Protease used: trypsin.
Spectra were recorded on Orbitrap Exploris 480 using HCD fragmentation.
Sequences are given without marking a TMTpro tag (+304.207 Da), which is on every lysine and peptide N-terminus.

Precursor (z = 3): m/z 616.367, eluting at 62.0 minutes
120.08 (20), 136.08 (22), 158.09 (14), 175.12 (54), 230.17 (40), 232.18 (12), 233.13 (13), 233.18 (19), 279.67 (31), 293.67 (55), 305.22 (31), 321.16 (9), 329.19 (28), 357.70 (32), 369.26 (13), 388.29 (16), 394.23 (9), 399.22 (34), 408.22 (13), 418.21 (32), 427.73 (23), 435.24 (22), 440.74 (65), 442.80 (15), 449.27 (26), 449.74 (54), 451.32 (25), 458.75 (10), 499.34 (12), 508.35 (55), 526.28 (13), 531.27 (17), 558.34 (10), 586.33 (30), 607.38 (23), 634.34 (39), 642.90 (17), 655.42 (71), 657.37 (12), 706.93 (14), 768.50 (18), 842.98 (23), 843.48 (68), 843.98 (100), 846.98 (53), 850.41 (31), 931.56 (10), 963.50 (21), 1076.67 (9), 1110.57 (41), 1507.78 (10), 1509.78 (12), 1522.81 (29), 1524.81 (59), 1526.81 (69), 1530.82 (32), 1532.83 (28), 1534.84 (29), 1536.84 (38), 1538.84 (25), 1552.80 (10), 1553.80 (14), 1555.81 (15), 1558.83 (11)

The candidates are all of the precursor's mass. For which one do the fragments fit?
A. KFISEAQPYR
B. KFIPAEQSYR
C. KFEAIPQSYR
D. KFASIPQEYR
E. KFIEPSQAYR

A, peptide KFISEAQPYR.

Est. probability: 0.99
Fragment assignments:
120.08 → F immonium
136.08 → Y immonium
158.09 → y1-NH3
175.12 → y1
305.22 → cleaved tag
321.16 → y2-NH3
369.26 → b1++
418.21 → y3-NH3
435.24 → y3
442.80 → b2++
499.34 → b3++
607.38 → b5++
634.34 → y5
642.90 → b6++
706.93 → b7++
850.41 → y7
963.50 → y8
1110.57 → y9
Another precursor seems to contribute: SGHAGTTYIFGK, charge 3, m/z 616.35; its peaks: b2 449.27, y1 451.32, y2 508.35, b3 586.33, y3 655.42, b4 657.37, y4 768.50, y5 931.56